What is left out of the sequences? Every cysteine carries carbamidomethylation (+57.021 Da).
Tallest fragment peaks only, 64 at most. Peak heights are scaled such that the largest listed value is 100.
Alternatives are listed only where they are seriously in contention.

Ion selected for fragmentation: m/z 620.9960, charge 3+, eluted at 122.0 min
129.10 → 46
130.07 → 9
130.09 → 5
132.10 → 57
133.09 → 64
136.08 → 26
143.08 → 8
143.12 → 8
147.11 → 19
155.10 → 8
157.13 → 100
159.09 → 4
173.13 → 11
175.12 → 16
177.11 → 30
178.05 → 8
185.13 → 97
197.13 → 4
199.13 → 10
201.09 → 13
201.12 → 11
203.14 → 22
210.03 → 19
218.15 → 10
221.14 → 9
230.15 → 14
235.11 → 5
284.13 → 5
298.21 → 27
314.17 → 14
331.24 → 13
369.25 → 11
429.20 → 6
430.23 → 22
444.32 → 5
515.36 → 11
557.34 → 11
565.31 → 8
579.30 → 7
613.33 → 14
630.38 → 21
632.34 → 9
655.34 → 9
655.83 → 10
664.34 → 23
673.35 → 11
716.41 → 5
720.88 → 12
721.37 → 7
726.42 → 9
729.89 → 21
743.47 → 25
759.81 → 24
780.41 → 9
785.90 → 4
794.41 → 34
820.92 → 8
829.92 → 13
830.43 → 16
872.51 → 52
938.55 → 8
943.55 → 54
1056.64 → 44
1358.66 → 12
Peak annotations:
m/z 132.10: y1 +I
m/z 203.14: y2 +A
m/z 230.15: b2 +TK
m/z 430.23: b4 +AE
m/z 579.30: b10^2+
m/z 673.35: b12^2+ +ST
m/z 729.89: b13^2+ +L
m/z 794.41: b14^2+ +E
m/z 829.92: b15^2+ +A
m/z 664.34: b12-18^2+
m/z 720.88: b13-18^2+
m/z 721.37: b13-17^2+
m/z 820.92: b15-18^2+
m/z 314.17: int(LEA)
m/z 136.08: imm(Y)
m/z 830.43: b15^2+ 13C
Best match: TKAESYLNHLSTLEAAI
Assignment confidence: 0.99
PTMs: none
Elemental formula: C82H133N21O28
Error: +1.8 ppm
Cleavages seen: 8 of 16
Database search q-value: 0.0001
Probable co-eluting peptide: AILAEIDALLAK, charge 2, m/z 620.88; its peaks: y1 147.11, b2 185.13, y2 218.15, b3 298.21, y3 331.24, b4 369.25, y4 444.32, y5 515.36, y6 630.38, y7 743.47, y8 872.51, y9 943.55, y10 1056.64

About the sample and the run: Cleavage enzyme: trypsin. For these measurements the instrument was Q Exactive.